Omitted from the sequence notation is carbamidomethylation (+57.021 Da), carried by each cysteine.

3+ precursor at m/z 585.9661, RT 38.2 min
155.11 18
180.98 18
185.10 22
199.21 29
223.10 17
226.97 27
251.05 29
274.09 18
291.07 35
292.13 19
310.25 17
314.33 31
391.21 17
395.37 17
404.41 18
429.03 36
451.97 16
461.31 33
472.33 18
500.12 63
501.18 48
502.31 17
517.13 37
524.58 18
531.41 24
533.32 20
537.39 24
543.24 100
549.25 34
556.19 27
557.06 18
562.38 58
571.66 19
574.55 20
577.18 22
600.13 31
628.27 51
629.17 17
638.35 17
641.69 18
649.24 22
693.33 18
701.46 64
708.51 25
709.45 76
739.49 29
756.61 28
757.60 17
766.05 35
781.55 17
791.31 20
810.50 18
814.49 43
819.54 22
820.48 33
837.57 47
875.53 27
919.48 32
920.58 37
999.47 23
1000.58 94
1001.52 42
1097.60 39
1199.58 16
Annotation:
y1	155.11
y2	291.07
y3	404.41
y4	461.31
y14+++	543.24
y5	562.38
y10++	600.13
b7	628.27
b7 isotope	629.17
y12++	701.46
y6	709.45
y13++	766.05
y14++	814.49
y7-H2O	819.54
y7-NH3	820.48
y7	837.57
b9	919.48
y8	1000.58
y8 isotope	1001.52
y10	1199.58
ID: AGPESDAQYQFTGIK(+8)K(+8)
P(correct): 0.99
Runners-up: none close
Modified residues: a heavy SILAC label on K15 and a heavy SILAC label on K16
Error: -2.6 ppm
Bonds covered: 13 of 15
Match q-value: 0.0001
Observed mass: 1754.876 Da
Stretches of unproven order: A1-G2, S5-D6

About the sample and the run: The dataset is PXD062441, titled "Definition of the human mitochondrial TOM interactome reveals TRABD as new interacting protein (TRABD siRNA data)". The sample was obtained from Homo sapiens. Proteins were cut into peptides with trypsin. Fragment spectra were generated by HCD and measured on Orbitrap Ascend. Fragment m/z values are accurate only to about 0.5.